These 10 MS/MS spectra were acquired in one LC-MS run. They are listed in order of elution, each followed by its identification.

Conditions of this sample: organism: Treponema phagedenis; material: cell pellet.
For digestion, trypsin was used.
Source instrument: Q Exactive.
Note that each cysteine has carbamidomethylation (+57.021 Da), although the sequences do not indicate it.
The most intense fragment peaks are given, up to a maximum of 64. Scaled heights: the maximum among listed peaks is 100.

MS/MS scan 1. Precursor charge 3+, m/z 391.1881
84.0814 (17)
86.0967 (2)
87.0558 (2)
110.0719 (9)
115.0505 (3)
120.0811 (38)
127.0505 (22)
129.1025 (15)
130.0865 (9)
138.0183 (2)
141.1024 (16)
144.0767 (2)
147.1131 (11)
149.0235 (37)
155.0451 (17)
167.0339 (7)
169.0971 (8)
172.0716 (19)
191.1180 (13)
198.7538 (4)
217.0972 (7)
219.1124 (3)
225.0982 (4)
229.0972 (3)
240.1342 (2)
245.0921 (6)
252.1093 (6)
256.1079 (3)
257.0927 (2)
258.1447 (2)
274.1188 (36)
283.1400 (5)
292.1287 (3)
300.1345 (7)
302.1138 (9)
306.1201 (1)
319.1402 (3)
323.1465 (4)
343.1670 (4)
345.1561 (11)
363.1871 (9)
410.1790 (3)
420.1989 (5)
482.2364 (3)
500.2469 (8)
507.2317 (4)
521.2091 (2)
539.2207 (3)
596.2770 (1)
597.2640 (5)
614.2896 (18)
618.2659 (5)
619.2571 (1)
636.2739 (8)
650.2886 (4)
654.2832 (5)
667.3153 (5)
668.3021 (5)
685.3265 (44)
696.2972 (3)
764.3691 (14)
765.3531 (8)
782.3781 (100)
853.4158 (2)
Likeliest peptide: GNFAPANHSEK
P(correct): 99%
Bonds covered: 8 of 10
Observed mass: 1170.542 Da
Order taken from the database: G1-N2, S9-E10
Peak identities:
782.3781: y_7
685.3265: y_6
120.0811: imm. F
172.0716: b_2
614.2896: y_5
84.0814: imm. K-NH3
155.0451: b_2-NH3
141.1024: int AP-CO
129.1025: y_1-H2O
764.3691: y_7-H2O
191.1180: int FA-CO
147.1131: y_1
110.0719: imm. H
130.0865: y_1-NH3
302.1138: b_3-NH3
363.1871: y_3
500.2469: y_4
169.0971: int AP
636.2739: int PANHSE
765.3531: y_7-NH3
252.1093: int NH
283.1400: int PAN
668.3021: y_6-NH3
597.2640: y_5-NH3
420.1989: int PANH
667.3153: y_6-H2O
507.2317: int PANHS
323.1465: int ANH
343.1670: y_6²⁺
225.0982: int HS
219.1124: int FA
482.2364: y_4-H2O
319.1402: b_3
410.1790: int ANHS
144.0767: a_2
87.0558: imm. N
853.4158: y_8
258.1447: y_2-H2O
240.1342: int APA
596.2770: y_5-H2O

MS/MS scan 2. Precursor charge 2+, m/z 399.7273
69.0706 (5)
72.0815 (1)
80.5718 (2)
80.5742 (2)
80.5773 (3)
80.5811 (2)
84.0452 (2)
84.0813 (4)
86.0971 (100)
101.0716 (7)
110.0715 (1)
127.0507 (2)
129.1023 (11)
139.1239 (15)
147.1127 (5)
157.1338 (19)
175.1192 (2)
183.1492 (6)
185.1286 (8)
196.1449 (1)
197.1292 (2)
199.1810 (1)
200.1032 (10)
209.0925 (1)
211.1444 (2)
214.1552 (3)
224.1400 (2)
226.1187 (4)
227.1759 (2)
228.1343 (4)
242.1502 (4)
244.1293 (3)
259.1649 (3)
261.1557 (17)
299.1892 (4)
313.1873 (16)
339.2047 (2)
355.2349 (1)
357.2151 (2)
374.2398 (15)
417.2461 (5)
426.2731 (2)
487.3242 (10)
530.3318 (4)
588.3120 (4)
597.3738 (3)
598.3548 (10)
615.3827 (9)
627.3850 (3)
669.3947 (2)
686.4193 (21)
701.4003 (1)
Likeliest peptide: GNPLIER
P(correct): 95%
Bonds covered: 4 of 6
Observed mass: 797.440 Da
Order taken from the database: G1-N2, I5-E6
Peak identities:
86.0971: imm. L/I
417.2461: y_3
530.3318: y_4
627.3850: y_5
84.0452: imm. E-H2O
175.1192: y_1
Likely interfering peptide: IAQILNK/2 at m/z 400.26, with y_1 147.1127, b_2 185.1286, y_2 261.1557, b_3 313.1873, y_3 374.2398, b_4 426.2731, y_4 487.3242, y_5 615.3827, y_6 686.4193

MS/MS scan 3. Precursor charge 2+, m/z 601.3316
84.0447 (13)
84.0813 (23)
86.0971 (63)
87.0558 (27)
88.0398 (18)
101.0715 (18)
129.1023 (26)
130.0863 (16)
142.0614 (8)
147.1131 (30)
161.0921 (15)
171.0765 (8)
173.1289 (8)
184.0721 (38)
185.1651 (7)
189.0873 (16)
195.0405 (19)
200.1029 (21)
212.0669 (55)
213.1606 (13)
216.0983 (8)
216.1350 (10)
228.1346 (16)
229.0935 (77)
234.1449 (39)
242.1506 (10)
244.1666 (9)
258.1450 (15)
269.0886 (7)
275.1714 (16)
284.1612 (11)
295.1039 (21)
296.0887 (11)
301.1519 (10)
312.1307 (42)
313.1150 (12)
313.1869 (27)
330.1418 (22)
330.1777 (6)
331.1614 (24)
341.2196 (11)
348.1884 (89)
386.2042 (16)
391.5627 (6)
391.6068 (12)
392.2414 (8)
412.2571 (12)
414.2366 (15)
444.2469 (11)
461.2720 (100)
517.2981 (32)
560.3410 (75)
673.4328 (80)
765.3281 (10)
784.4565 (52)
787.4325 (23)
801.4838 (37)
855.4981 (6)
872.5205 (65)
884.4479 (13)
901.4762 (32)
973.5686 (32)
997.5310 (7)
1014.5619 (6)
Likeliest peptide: NNTAQLVINSK
P(correct): 99%
Bonds covered: 8 of 10
Observed mass: 1200.649 Da
Order taken from the database: Q5-L6
Peak identities:
461.2720: y_4
348.1884: y_3
229.0935: b_2
560.3410: y_5
872.5205: y_8
86.0971: imm. L/I
212.0669: b_2-NH3
784.4565: y_7-NH3
312.1307: b_3-H2O
234.1449: y_2
801.4838: y_7
973.5686: y_9
147.1131: y_1
313.1869: int AQL
87.0558: a_1
129.1023: y_1-H2O
331.1614: y_3-NH3
84.0813: imm. K-NH3
330.1418: b_3
200.1029: int AQ
101.0715: imm. Q
228.1346: int IN
130.0863: y_1-NH3
414.2366: int TAQL
84.0447: imm. Q-NH3
213.1606: int LV
313.1150: b_3-NH3
412.2571: int AQLV
341.2196: int QLV
444.2469: y_4-NH3
301.1519: int TAQ
242.1506: int QL
216.1350: y_2-H2O
216.0983: int NT
392.2414: y_7-H2O²⁺
185.1651: int LV-CO
330.1777: y_3-H2O
855.4981: y_8-NH3
Likely interfering peptide: TSLNNGVLEQK/2 at m/z 601.82, with b_2 189.0873, y_2 275.1714, y_4 517.2981, y_7 787.4325, y_8 901.4762, y_9 1014.5619

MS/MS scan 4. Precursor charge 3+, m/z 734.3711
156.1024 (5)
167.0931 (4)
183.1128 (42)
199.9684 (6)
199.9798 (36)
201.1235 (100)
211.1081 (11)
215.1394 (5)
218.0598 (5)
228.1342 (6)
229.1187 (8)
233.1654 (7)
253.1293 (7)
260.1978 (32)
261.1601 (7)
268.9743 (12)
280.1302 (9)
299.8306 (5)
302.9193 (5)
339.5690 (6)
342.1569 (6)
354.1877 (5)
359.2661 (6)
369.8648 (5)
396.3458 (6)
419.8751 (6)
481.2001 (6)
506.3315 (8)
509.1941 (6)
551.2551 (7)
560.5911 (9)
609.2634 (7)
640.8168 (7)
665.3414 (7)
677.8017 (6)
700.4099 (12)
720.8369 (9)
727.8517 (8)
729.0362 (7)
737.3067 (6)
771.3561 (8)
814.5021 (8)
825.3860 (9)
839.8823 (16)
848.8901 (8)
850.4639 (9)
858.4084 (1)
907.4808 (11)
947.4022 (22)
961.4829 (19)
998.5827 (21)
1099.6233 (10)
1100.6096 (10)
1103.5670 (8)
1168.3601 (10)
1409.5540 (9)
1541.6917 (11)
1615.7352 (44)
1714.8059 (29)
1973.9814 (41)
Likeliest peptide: EVCGGPHVEHTGQLGHFVIK
P(correct): 90%
Bonds covered: 8 of 19
Observed mass: 2200.091 Da
Order taken from the database: E1-V2, C3-H7, V8-H10, G12-L14, G15-H16, I19-K20
Peak identities:
201.1235: a_2
260.1978: y_2
947.4022: b_9-H2O
998.5827: y_9
839.8823: b_16-NH3²⁺
700.4099: y_6
211.1081: b_2-H2O
1541.6917: b_15-NH3
1099.6233: y_10
771.3561: b_15-NH3²⁺
229.1187: b_2
506.3315: y_4
359.2661: y_3
737.3067: b_7
342.1569: int GHF

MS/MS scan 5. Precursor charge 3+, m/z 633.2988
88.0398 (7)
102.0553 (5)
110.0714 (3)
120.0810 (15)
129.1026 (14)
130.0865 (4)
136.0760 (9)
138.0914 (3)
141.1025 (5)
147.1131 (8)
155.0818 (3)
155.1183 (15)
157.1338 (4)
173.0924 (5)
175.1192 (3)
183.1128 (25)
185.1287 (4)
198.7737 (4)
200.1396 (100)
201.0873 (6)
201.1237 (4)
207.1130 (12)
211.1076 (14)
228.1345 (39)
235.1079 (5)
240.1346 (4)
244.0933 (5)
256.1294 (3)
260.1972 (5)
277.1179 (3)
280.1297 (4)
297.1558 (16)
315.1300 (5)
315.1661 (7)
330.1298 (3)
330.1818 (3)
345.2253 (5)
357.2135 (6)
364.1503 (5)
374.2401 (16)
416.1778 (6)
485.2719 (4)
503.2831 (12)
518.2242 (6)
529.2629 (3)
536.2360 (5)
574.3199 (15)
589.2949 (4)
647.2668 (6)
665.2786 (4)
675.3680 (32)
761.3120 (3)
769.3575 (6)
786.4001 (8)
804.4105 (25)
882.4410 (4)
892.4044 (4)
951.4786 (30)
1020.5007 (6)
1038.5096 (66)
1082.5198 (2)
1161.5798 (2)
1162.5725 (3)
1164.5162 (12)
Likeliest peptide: EAIYEKPDFSEEDGIR
P(correct): 90%
Bonds covered: 5 of 15
Observed mass: 1896.875 Da
Order taken from the database: E1-A2, I3-K6, P7-E11, E12-D13, G14-I15
Peak identities:
120.0810: imm. F
1164.5162: y_10
136.0760: imm. Y
88.0398: imm. D
201.0873: b_2
345.2253: y_3
173.0924: a_2
102.0553: a_1
589.2949: y_5
175.1192: y_1
Likely interfering peptide: NLSFETAENIK/2 at m/z 633.32, with y_1 147.1131, b_2 228.1345, y_2 260.1972, b_3 315.1661, y_3 374.2401, y_4 503.2831, y_5 574.3199, y_6 675.3680, y_7 804.4105, b_8 892.4044, y_8 951.4786, y_9 1038.5096

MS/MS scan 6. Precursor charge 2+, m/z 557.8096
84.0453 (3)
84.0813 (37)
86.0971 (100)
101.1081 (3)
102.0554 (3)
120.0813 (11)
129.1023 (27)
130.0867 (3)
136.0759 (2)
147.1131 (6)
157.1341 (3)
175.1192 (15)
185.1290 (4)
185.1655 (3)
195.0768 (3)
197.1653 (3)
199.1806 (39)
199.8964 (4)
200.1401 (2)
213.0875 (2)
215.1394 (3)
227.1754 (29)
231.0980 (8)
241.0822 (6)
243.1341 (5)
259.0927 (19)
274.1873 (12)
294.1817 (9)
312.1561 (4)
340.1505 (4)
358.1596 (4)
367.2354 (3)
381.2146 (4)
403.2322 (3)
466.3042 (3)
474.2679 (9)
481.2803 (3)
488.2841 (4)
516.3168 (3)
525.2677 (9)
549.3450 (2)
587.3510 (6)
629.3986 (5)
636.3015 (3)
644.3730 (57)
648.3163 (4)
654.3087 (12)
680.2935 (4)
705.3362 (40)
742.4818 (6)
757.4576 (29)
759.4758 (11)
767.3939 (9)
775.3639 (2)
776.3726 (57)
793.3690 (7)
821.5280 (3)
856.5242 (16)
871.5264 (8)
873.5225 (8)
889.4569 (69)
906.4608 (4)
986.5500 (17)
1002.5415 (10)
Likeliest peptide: EEVIGLAEVR
P(correct): 99%
Bonds covered: 8 of 9
Observed mass: 1113.605 Da
Order taken from the database: none
Peak identities:
86.0971: imm. L/I
644.3730: y_6
757.4576: y_7
259.0927: b_2
856.5242: y_8
175.1192: y_1
274.1873: y_2
474.2679: y_4
294.1817: y_5²⁺
231.0980: a_2
587.3510: y_5
241.0822: b_2-H2O
340.1505: b_3-H2O
358.1596: b_3
102.0554: a_1
84.0453: imm. E-H2O
403.2322: y_3
Likely interfering peptide: KYEDGSLLIESGSFK/3 at m/z 558.29, with y_1 147.1131, y_3 381.2146, y_5 525.2677, y_6 654.3087, b_6 680.2935, y_7 767.3939, b_7 793.3690, b_8 906.4608

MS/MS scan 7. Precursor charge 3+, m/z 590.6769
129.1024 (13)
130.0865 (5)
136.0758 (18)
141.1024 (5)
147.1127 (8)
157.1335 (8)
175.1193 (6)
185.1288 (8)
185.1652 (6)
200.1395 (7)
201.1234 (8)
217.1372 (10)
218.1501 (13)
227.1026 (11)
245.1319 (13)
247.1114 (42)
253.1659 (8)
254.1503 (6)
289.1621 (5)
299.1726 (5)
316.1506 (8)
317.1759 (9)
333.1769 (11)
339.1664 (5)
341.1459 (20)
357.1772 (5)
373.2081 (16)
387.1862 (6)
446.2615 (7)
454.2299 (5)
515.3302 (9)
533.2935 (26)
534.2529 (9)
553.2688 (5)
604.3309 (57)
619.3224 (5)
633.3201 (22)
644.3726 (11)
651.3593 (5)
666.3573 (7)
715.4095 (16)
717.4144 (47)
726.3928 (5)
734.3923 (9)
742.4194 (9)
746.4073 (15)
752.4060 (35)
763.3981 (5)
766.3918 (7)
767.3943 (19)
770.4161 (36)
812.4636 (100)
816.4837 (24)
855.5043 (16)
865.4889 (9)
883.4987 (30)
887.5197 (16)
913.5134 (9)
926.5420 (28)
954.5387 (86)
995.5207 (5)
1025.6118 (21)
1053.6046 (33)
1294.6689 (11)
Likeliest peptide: LRPQSSTLAVLASLDAK
P(correct): 99%
Bonds covered: 10 of 16
Observed mass: 1769.009 Da
Order taken from the database: L1-T7
Peak identities:
812.4636: b_16²⁺
954.5387: b_9
604.3309: y_6
717.4144: y_7
770.4161: b_7
752.4060: b_7-H2O
1053.6046: b_10
883.4987: b_8
926.5420: a_9
533.2935: y_5
816.4837: y_8
1025.6118: a_10
373.2081: int STLA
887.5197: y_9
855.5043: a_8
218.1501: y_2
129.1024: y_1-H2O
333.1769: y_3
865.4889: b_8-H2O
742.4194: a_7
157.1335: int LA-CO
147.1127: y_1
253.1659: b_2-NH3
316.1506: y_3-NH3
185.1288: int LA
201.1234: y_2-NH3
200.1395: y_2-H2O
446.2615: y_4
175.1193: b_3-H2O²⁺
387.1862: int ASLD
130.0865: y_1-NH3
651.3593: b_6-H2O

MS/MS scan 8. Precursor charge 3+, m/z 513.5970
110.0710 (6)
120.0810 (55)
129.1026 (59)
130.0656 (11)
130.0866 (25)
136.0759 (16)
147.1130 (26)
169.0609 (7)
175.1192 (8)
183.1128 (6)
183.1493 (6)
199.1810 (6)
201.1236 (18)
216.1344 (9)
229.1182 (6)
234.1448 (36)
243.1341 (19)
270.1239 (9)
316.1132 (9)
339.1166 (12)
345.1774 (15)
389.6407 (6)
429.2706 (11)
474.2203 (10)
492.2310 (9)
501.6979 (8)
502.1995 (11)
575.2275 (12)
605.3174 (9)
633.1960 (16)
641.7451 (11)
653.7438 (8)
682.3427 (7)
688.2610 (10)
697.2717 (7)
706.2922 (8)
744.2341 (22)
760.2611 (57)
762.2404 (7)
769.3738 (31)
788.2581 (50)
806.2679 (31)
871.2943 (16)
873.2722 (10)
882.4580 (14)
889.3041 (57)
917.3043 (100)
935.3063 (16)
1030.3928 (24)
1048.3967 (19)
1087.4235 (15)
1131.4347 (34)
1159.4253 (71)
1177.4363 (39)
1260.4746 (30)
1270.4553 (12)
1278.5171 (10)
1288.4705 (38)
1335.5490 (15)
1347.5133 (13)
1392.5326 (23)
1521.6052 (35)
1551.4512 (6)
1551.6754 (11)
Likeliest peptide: EWLEVLSDEYKK
P(correct): 90%
Bonds covered: 4 of 11
Observed mass: 1537.769 Da
Order taken from the database: E1-V5, D8-K11
Peak identities:
129.1026: y_1-H2O
769.3738: y_6
147.1130: y_1
130.0866: y_1-NH3
136.0759: imm. Y
882.4580: y_7
682.3427: y_5

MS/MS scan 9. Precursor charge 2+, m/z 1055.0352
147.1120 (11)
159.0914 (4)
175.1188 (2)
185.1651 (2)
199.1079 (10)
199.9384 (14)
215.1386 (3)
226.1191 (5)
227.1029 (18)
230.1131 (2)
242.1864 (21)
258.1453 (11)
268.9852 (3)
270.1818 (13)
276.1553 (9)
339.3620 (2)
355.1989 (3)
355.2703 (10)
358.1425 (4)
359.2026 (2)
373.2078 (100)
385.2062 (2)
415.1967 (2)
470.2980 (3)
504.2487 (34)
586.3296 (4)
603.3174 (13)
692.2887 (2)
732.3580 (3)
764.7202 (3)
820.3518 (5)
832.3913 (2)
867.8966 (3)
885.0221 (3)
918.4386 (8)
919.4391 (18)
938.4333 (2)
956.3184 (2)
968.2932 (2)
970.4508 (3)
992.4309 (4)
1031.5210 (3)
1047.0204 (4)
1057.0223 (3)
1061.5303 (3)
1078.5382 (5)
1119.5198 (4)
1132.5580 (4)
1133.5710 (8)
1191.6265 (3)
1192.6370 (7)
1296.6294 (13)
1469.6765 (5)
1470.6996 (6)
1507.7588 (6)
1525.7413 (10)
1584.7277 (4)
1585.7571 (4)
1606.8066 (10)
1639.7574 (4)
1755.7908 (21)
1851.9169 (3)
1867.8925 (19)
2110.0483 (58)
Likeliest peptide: IKIDDTQYTLWEVMPEK
P(correct): 99%
Bonds covered: 11 of 16
Observed mass: 2108.056 Da
Order taken from the database: I1-K2, D5-T9
Peak identities:
373.2078: y_3
504.2487: y_4
242.1864: b_2
1867.8925: y_15
227.1029: int PE
603.3174: y_5
258.1453: y_2-H2O
147.1120: y_1
355.2703: b_3
199.1079: int PE-CO
276.1553: y_2
918.4386: y_7
1078.5382: b_9
159.0914: imm. W
1639.7574: y_13
358.1425: int MPE
470.2980: b_4
732.3580: y_6
355.1989: y_3-H2O
1031.5210: y_8
1191.6265: b_10
215.1386: int TL
415.1967: int WEV
230.1131: int TQ

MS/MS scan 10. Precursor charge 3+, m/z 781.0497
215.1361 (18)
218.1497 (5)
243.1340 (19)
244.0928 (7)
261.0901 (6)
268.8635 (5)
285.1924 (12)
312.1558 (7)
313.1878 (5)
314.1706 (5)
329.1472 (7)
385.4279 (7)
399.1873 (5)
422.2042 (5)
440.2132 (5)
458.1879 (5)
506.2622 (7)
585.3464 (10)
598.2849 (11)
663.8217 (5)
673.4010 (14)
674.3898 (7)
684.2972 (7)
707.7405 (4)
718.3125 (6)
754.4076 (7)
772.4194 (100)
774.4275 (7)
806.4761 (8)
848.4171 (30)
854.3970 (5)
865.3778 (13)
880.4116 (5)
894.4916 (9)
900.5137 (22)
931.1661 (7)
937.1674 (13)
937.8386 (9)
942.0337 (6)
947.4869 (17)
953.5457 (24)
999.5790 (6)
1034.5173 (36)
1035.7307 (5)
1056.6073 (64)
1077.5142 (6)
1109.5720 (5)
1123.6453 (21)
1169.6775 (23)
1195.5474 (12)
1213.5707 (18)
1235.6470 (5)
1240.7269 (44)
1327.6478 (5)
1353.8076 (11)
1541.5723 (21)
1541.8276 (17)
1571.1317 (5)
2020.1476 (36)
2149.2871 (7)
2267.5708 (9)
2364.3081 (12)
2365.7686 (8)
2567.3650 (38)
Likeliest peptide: MELTNEFIESLSVNEVDIMK
P(correct): 90%
Bonds covered: 7 of 19
Observed mass: 2340.127 Da
Order taken from the database: M1-E2, L3-E6, I8-L11, N14-V16, D17-K20
Peak identities:
1034.5173: y_9
848.4171: y_7
947.4869: y_8
865.3778: b_7
506.2622: y_4
261.0901: b_2
718.3125: b_6